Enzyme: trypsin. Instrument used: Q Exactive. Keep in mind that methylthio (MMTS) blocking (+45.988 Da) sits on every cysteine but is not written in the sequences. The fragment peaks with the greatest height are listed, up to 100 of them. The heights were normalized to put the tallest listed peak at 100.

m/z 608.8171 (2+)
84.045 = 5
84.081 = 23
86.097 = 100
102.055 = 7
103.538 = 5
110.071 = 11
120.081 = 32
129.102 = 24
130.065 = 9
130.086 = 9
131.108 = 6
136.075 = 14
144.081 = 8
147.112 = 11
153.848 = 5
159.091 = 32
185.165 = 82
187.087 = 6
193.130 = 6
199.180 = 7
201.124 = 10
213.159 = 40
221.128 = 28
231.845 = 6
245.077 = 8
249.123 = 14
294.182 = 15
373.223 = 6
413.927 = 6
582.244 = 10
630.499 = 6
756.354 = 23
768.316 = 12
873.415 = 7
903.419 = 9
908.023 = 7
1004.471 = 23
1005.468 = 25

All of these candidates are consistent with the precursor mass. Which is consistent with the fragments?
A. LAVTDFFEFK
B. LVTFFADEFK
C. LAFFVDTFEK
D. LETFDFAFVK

B.

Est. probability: 99%
Identified fragments: 84.045 [imm E-H2O], 84.081 [imm K-NH3], 86.097 [imm L/I], 102.055 [imm E], 120.081 [imm F], 129.102 [y1-H2O+], 130.086 [y1-NH3+], 147.112 [y1+], 185.165 [a2+], 201.124 [internal VT], 213.159 [b2+], 221.128 [internal TF-CO], 245.077 [internal DE], 249.123 [internal TF], 294.182 [y2+], 756.354 [y6+], 903.419 [y7+], 1004.471 [y8+], 1005.468 [y8+ 13C]